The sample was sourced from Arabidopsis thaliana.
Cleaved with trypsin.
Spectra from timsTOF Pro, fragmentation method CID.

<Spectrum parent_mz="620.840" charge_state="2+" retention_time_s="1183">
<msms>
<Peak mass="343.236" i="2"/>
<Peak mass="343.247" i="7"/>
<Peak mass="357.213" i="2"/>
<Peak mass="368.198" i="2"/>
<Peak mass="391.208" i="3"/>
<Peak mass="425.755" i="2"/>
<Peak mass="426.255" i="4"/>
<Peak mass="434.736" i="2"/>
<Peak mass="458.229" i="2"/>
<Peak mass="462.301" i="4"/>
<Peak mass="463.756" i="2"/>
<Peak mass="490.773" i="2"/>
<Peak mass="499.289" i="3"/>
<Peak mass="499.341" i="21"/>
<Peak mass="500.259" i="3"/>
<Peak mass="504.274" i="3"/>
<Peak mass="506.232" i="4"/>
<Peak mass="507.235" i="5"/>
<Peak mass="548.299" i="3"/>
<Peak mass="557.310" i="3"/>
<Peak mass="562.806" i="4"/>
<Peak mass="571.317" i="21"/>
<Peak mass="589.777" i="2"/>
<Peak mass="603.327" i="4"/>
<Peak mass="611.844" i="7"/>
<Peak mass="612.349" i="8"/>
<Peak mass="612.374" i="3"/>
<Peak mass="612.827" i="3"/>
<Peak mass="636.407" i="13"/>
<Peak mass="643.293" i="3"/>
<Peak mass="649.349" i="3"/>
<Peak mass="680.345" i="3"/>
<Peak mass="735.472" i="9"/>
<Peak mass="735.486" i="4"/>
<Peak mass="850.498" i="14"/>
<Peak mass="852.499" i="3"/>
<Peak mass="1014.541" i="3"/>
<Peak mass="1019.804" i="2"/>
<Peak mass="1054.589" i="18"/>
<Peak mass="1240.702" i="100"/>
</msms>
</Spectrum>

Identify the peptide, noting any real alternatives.
  VSGFDVHRPVK | 0.99

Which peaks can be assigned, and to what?
343.236 y3 | 499.341 y4 | 636.407 y5 | 735.472 y6 | 850.498 y7 | 425.755 y7++ | 499.289 y8++ | 1054.589 y9 | 571.317 y10++ | 391.208 b4 | 506.232 b5 | 490.773 y8-NH3++ | 562.806 y10-NH3++ | 611.844 precursor-H2O++ | 1240.702 precursor | 612.349 precursor-H2O++ iso1

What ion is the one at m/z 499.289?
The ion y8++ gives the peak at m/z 499.289; it corresponds to the last 8 residues (FDVHRPVK), charge 2+.